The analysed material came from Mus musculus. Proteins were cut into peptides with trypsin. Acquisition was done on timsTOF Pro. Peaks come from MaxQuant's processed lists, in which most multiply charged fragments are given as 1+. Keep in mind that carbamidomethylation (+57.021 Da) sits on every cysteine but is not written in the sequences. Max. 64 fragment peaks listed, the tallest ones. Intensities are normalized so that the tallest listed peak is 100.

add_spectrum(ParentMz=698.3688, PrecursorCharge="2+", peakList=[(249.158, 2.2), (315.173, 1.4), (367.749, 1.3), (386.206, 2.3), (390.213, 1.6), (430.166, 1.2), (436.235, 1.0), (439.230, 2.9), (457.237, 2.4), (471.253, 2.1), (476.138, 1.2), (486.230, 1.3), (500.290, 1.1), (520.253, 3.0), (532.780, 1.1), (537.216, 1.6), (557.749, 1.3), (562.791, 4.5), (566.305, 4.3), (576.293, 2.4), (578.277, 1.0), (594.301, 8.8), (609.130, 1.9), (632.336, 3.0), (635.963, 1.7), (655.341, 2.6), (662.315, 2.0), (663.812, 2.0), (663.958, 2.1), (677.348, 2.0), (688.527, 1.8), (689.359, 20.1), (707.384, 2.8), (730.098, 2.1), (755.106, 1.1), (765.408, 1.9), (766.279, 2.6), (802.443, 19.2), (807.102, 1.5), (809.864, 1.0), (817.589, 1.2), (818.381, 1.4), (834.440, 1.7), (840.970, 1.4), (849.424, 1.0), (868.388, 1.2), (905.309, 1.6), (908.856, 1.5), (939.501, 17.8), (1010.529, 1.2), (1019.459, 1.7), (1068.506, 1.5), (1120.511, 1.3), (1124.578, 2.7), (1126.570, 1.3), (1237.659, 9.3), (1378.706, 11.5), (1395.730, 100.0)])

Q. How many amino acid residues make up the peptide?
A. The peptide is 13 residues long.

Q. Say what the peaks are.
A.
b4 386.21
y3 390.21
b5-H2O 439.23
b5 457.24
y10++ 562.79
a6 566.31
b6-H2O 576.29
b6 594.30
y5 632.34
y6 689.36
b7 707.38
y7 802.44
y8 939.50
y9 1010.53
y10 1124.58
y11 1237.66
prec 1395.73

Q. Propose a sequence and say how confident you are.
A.
* ASINAHLGIEQSR, 99%

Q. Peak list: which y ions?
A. y3, y5, y6, y7, y8, y9, y10 and y11.

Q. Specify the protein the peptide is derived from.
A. Casein kinase I isoform alpha (Csnk1a1, Q8BK63), residues 188 to 200.

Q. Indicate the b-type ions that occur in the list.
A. b4, b5, b6 and b7.

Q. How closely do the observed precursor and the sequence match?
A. The deviation from the calculated m/z of 698.3706 is -2.6 ppm.